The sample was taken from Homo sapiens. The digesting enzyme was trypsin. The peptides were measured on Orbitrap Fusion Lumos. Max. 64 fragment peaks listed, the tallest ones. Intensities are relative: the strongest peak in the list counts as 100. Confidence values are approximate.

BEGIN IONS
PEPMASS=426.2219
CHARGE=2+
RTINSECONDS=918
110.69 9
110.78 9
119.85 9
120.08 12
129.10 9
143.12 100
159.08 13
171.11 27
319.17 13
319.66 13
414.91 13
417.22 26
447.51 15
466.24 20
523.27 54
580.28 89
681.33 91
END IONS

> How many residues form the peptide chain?
It has 9 residues.

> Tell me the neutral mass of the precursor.
From (m/z − 1.00728) × 2 we get 850.429 Da.

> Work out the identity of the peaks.
319.17 is y3 | 466.24 is y4 | 523.27 is y5 | 580.28 is y6 | 681.33 is y7 | 171.11 is b2 | 143.12 is a2 | 417.22 is parent-H2O++ | 159.08 is internal-TG | 120.08 is immonium F

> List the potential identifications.
GLTGGFGSR - 0.99

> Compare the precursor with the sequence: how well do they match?
Computed m/z 426.2221, giving -0.5 ppm error.

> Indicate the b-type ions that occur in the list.
b2.